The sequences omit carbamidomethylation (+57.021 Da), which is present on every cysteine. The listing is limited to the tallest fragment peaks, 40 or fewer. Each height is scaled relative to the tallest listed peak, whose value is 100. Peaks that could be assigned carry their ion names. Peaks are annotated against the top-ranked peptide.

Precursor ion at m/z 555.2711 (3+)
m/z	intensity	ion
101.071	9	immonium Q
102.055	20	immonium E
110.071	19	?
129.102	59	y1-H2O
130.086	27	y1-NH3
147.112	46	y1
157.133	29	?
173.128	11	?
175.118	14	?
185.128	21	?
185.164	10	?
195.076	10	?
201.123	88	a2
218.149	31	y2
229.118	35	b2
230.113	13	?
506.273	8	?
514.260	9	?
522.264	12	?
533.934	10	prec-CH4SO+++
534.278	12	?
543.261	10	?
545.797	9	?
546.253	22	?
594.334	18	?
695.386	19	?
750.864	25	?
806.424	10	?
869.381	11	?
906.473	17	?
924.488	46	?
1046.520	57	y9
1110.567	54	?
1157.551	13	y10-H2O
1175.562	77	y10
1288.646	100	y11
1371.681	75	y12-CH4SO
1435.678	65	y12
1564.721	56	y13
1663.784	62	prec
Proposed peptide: VEM(+15.99)LETERGQQEAK
Match confidence: 99%
PTMs: oxidation on M3
Molecular formula: C67H114N20O27S
Monoisotopic mass: 1662.7883 Da
Cleavages seen: 7 of 13
From protein: Nuclear mitotic apparatus protein 1 (NUMA1, Q14980)
Location: 436-449
Measured neutral mass: 1662.791 Da
Order not shown by the fragments: T6-E12

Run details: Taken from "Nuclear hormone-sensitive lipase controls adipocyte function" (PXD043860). organism=Homo sapiens. Protein digestion was performed with trypsin. Which instrument? Q Exactive. Multiply charged fragments may be listed at their singly charged m/z, since the data were charge-deconvoluted.